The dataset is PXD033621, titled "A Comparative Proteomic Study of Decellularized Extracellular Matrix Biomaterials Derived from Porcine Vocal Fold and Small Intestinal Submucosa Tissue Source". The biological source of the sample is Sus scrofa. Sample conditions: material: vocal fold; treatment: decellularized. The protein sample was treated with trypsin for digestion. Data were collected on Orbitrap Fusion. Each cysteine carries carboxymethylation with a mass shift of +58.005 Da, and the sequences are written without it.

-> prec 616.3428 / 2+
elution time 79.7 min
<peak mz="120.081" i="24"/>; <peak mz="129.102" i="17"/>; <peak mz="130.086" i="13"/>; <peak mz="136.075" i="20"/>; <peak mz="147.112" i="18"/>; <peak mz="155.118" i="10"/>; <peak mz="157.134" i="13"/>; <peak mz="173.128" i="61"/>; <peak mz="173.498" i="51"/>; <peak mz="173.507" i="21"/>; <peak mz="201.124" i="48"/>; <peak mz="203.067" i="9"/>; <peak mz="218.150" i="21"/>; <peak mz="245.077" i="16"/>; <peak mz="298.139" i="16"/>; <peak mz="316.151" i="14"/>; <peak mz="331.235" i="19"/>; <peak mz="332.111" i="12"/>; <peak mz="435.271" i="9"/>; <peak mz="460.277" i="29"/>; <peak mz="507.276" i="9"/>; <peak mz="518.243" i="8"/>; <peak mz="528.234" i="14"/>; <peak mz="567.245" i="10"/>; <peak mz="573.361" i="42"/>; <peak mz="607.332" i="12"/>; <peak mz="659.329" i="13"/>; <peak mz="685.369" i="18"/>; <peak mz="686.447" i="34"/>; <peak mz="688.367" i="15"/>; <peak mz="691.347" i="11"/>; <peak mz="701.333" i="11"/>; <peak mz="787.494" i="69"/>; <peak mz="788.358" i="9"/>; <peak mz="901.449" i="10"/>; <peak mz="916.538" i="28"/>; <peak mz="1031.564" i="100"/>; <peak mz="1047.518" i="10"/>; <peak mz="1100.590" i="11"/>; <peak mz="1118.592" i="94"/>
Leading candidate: LSDETLLEIAK [99%]
Chemical formula: C54H94N12O20
Theoretical neutral mass: 1230.6707 Da
Precursor error: +0.3 ppm
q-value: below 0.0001
Fragment annotation:
mz,ion
129.102,y1-H2O
130.086,y1-NH3
147.112,y1
173.128,a2
201.124,b2
203.067,int SD
218.150,y2
245.077,int DE
298.139,b3-H2O
316.151,b3
331.235,y3
332.111,int SDE
460.277,y4
507.276,y9-H2O^2+
528.234,b5-H2O
573.361,y5
659.329,b6
686.447,y6
787.494,y7
901.449,b8
916.538,y8
1031.564,y9
1100.590,y10-H2O
1118.592,y10